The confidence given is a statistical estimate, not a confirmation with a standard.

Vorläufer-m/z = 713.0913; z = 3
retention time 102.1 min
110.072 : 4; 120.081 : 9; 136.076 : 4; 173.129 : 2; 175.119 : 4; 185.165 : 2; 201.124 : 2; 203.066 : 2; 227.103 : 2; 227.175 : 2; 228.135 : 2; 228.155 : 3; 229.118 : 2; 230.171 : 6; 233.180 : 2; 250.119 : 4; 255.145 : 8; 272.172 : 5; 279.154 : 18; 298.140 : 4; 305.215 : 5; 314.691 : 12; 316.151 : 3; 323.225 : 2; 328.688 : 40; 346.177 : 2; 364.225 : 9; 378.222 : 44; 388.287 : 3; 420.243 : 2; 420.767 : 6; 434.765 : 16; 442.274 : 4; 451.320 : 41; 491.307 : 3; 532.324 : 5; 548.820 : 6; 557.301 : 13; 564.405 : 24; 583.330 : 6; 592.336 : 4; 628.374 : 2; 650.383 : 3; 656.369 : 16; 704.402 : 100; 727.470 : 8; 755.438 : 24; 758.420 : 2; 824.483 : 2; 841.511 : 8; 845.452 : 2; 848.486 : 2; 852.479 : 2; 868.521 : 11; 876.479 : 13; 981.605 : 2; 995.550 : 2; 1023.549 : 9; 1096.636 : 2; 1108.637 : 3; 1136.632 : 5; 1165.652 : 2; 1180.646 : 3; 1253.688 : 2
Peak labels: [(451.32, "y1 +K[TMTpro]"), (564.41, "y2 +I"), (727.47, "y3 +Y"), (841.51, "y4 +N"), (442.27, "b1 +[TMTpro]-H"), (557.30, "b2 +D"), (279.15, "b2^2+"), (656.37, "b3 +V"), (328.69, "b3^2+"), (755.44, "b4 +V"), (378.22, "b4^2+"), (868.52, "b5 +I"), (434.77, "b5^2+"), (981.61, "b6 +L"), (491.31, "b6^2+"), (1096.64, "b7 +D"), (548.82, "b7^2+"), (592.34, "b8^2+ +S"), (824.48, "y4-NH3"), (1165.65, "b8-H2O"), (583.33, "b8-H2O^2+"), (628.37, "a3"), (173.13, "internal SL-CO"), (201.12, "internal SL"), (203.07, "internal DS"), (227.18, "internal IL"), (228.14, "internal LN"), (229.12, "internal LD"), (298.14, "internal LDS-H2O"), (316.15, "internal LDS"), (110.07, "imm H"), (136.08, "imm Y"), (305.22, "cleaved tag")]
Call: [TMTpro]-HDVVILDSLNYIK[TMTpro]
P(correct): 0.99
Alternative assignments: n/a
Modified residues: a TMTpro tag on the N-terminus and a TMTpro tag on K13
Error: +3.8 ppm
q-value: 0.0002
Species: Homo sapiens
Observed mass: 2136.252 Da
Order not fixed by the main ion series: none

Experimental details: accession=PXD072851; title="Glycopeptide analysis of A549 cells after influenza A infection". Cleavage enzyme: trypsin. Acquired with HCD fragmentation.